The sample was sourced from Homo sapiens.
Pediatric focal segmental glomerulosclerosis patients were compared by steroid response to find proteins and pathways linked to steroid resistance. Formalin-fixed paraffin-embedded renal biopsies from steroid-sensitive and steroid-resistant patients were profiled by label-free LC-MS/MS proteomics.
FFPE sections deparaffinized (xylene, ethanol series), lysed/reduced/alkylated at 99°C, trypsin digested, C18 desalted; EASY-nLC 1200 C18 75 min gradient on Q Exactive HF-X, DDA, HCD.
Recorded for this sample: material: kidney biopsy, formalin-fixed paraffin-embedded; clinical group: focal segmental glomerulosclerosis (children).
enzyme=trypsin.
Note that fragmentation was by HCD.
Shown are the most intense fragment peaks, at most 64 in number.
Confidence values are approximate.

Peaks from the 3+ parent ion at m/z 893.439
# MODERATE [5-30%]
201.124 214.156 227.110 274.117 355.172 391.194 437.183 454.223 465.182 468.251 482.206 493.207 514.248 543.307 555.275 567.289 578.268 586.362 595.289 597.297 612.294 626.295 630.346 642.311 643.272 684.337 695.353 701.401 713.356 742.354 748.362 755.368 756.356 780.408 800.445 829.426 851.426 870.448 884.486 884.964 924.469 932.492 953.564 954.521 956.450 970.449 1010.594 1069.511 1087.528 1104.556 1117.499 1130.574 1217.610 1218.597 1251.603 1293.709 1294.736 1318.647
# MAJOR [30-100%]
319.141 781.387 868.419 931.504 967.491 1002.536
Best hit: GNFYIFDVLDQDGNIVSPSEIQAH
Confidence in the match: near certain, 99%
Modifications: none; Formula: C120H176N30O40; Monoisotopic mass: 2677.2660 Da; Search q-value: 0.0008; Protein: Carnitine O-palmitoyltransferase 2, mitochondrial (CPT2, P23786); Position in protein: 249-272; Protein's organism: Homo sapiens; Precursor neutral mass: 2677.295 Da
Explained peaks:
868.419 → y8
967.491 → y9
781.387 → y7
319.141 → b3
482.206 → b4
595.289 → b5
355.172 → y3
391.194 → y7++
684.337 → y6
956.450 → b8
555.275 → int(PSEIQ)
468.251 → y4
597.297 → y5
227.110 → y2
742.354 → b6
465.182 → b4-NH3
567.289 → a5
578.268 → b5-NH3